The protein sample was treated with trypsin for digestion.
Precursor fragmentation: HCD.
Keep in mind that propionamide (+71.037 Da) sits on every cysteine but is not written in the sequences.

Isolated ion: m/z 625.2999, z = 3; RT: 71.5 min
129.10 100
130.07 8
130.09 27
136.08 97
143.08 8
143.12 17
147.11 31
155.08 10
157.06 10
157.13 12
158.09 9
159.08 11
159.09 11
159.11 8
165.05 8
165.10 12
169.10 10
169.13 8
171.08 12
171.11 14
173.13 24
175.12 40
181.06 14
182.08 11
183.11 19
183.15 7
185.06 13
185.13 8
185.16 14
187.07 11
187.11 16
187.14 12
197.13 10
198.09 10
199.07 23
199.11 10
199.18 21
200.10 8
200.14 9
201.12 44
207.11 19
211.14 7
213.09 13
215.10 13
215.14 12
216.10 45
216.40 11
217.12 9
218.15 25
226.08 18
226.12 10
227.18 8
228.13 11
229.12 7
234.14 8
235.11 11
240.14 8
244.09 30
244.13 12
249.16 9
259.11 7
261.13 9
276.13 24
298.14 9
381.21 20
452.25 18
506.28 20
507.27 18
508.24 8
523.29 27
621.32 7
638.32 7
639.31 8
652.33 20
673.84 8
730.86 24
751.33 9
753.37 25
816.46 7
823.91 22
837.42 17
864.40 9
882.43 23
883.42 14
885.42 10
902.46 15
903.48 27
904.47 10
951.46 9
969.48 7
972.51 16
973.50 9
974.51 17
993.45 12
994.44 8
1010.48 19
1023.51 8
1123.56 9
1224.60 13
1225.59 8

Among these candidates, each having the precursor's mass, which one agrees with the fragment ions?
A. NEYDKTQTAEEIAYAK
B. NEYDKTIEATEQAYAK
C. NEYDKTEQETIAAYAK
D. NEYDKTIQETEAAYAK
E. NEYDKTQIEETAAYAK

Candidate D: NEYDKTIQETEAAYAK. Matched b and y ions: 9 for A, 11 for B, 10 for C, 14 for D and 12 for E.

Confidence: 0.99
Annotated peaks: y1-H2O (129.10), y1-NH3 (130.09), immonium Y (136.08), y1 (147.11), y2-H2O (200.14), y2-NH3 (201.12), a2 (216.10), y2 (218.15), b2-H2O (226.08), b2 (244.09), y3 (381.21), y4 (452.25), int(YDKT) (508.24), y5 (523.29), y6 (652.33), b6 (751.33), y7 (753.37), b7 (864.40), y8 (882.43), y9-NH3 (993.45), y9 (1010.48), y10 (1123.56), y11 (1224.60)